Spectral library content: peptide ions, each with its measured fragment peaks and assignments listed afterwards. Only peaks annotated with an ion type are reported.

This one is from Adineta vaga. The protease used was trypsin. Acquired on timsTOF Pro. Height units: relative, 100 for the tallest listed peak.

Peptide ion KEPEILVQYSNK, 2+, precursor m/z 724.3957
#1 596.3264 / 100 <y10++ M+1>
#2 595.8255 / 96 <y10++>
#3 1190.6421 / 76 <y10>
#4 738.3780 / 70 <y6>
#5 639.3109 / 55 <y5>
#6 851.4612 / 55 <y7>
#7 964.5428 / 36 <y8>
#8 809.4818 / 28 <b7>
#9 715.8886 / 25 <precursor-NH3++>
#10 340.1853 / 23 <int. PEI>
#11 622.2872 / 22 <y5-NH3>
#12 710.4071 / 21 <b6>
#13 511.2559 / 18 <y4>
#14 240.1371 / 17 <b2-H2O>
#15 1319.6847 / 15 <y11>
#16 552.3413 / 15 <int. PEILV>
#17 1093.5905 / 14 <y9>
#18 348.1885 / 12 <y3>
#19 680.3990 / 12 <int. PEILVQ>
#20 258.1437 / 10 <b2>
#21 715.3820 / 10 <precursor-H2O++>
#22 453.2706 / 10 <int. PEIL>
#23 227.1044 / 9 <int. EP>
#24 586.8239 / 7 <y10-H2O++>
#25 547.2986 / 7 <y9++>
#26 937.5253 / 6 <b8>
#27 504.2840 / 6 <int. LVQY>
#28 241.1178 / 6 <b2-NH3>
#29 1100.6012 / 5 <b9>
#30 244.1267 / 5 <y2-NH3>
#31 243.1465 / 5 <y2-H2O>
#32 1076.5696 / 5 <y9-NH3>
#33 484.2371 / 4 <b4>
#34 494.2271 / 4 <y4-NH3>
#35 580.2931 / 3 <b5-NH3>
Probability correct: 99%

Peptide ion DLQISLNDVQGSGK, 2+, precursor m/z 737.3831
#1 1004.5015 / 100 <y10>
#2 804.3849 / 56 <y8>
#3 357.1779 / 49 <b3>
#4 1117.5864 / 44 <y11>
#5 917.4683 / 37 <y9>
#6 476.2477 / 24 <y5>
#7 348.1892 / 21 <y4>
#8 690.3448 / 21 <y7>
#9 614.3219 / 21 <y12-H2O++>
#10 575.3158 / 20 <y6>
#11 470.2636 / 17 <b4>
#12 557.2969 / 11 <b5>
#13 987.4794 / 11 <y10-NH3>
#14 539.2840 / 10 <b5-H2O>
#15 459.2221 / 9 <y5-NH3>
#16 458.2388 / 8 <y5-H2O>
#17 229.1205 / 8 <b2>
#18 652.3691 / 7 <b6-H2O>
#19 986.4905 / 7 <y10-H2O>
#20 623.8278 / 7 <y12++ M+1>
#21 329.1843 / 6 <a3>
#22 623.3264 / 6 <y12++>
#23 1228.6180 / 6 <y12-NH3>
#24 787.3571 / 4 <y8-NH3>
#25 442.2672 / 4 <a4>
#26 242.1511 / 4 <int. LQ>
#27 201.1234 / 4 <a2>
#28 559.2903 / 4 <y11++>
#29 899.4494 / 3 <b8>
#30 1245.6543 / 3 <y12>
#31 998.5154 / 3 <b9>
#32 1101.5679 / 3 <y11-NH3 M+1>
#33 1100.5673 / 3 <y11-NH3>
#34 428.2526 / 3 <int. ISLN>
#35 228.1348 / 3 <int. LN>
#36 900.4391 / 2 <y9-NH3>
#37 339.1698 / 2 <b3-H2O>
#38 670.3813 / 2 <b6>
#39 457.2075 / 2 <int. NDVQ>
#40 1099.5767 / 2 <y11-H2O>
#41 442.2290 / 2 <int. LNDV>
#42 502.7546 / 2 <y10++>
#43 291.1667 / 2 <y3>
#44 672.3412 / 2 <y7-H2O>
Probability correct: 99%

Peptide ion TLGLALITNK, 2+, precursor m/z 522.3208
#1 829.5168 / 100 <y8>
#2 362.2061 / 31 <y3>
#3 588.3752 / 30 <y5>
#4 659.4079 / 22 <y6>
#5 475.2899 / 20 <y4>
#6 272.1623 / 17 <b3>
#7 355.2325 / 13 <int. LGLA>
#8 456.2895 / 13 <b5>
#9 261.1559 / 11 <y2>
#10 442.2664 / 10 <int. LITN>
#11 242.1522 / 8 <int. GLA>
#12 569.3665 / 6 <b6>
#13 925.5659 / 6 <y9-NH3>
#14 812.4862 / 5 <y8-NH3>
#15 345.1778 / 5 <y3-NH3>
#16 811.4938 / 5 <y8-H2O>
#17 772.4920 / 5 <y7>
#18 298.2155 / 3 <int. LAL>
Probability correct: 90%

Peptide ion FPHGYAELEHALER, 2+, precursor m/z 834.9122
#1 712.8500 / 100 <y12++>
#2 761.3812 / 21 <y13++>
#3 825.9079 / 12 <precursor-H2O++>
#4 625.3401 / 11 <y5>
#5 1287.6333 / 10 <y11>
#6 867.4622 / 9 <y7>
#7 703.8408 / 9 <y12-H2O++>
#8 382.1897 / 9 <b3>
#9 439.2117 / 5 <b4>
#10 364.1785 / 5 <b3-H2O>
#11 754.3855 / 5 <y6>
#12 1230.6041 / 4 <y10>
#13 644.3270 / 4 <y11++>
#14 417.2523 / 4 <y3>
#15 802.3500 / 3 <b7>
#16 915.4354 / 3 <b8>
#17 887.4414 / 2 <a8>
#18 752.8768 / 2 <y13-NH3++>
#19 1044.4790 / 2 <b9>
#20 1424.6934 / 2 <y12>
#21 626.7924 / 2 <b11++>
#22 996.5215 / 2 <y8>
#23 488.2849 / 2 <y4>
#24 245.1277 / 1 <b2>
#25 752.3770 / 1 <y13-H2O++>
#26 292.1409 / 1 <int. PHG>
#27 458.2299 / 1 <b8++>
Probability correct: 99%

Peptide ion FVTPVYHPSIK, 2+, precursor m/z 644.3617
#1 940.5240 / 100 <y8>
#2 744.4047 / 52 <y6>
#3 444.2827 / 49 <y4>
#4 470.7681 / 42 <y8++>
#5 1041.5734 / 39 <y9>
#6 843.4715 / 29 <y7>
#7 521.2913 / 28 <y9++>
#8 581.3431 / 27 <y5>
#9 348.1920 / 21 <b3>
#10 497.2526 / 19 <int. PVYH>
#11 247.1439 / 13 <b2>
#12 219.1512 / 10 <a2>
#13 563.3303 / 8 <y5-H2O>
#14 594.3083 / 5 <int. PVYHP>
#15 922.5098 / 5 <y8-H2O>
#16 681.3334 / 5 <int. PVYHPS>
#17 280.1640 / 3 <int. VTP-H2O>
#18 298.1790 / 3 <int. VTP>
#19 512.7891 / 3 <y9-H2O++ M+1>
#20 826.4276 / 3 <b7-H2O>
#21 635.3538 / 3 <precursor-H2O++>
#22 347.2289 / 3 <y3>
#23 512.2875 / 3 <y9-H2O++>
#24 562.3240 / 2 <y10-H2O++ M+1>
#25 1023.5610 / 2 <y9-H2O>
#26 561.8177 / 2 <y10-H2O++>
#27 360.1921 / 2 <int. PVY>
#28 689.3670 / 2 <b6-H2O>
#29 726.3959 / 2 <y6-H2O>
Probability correct: 99%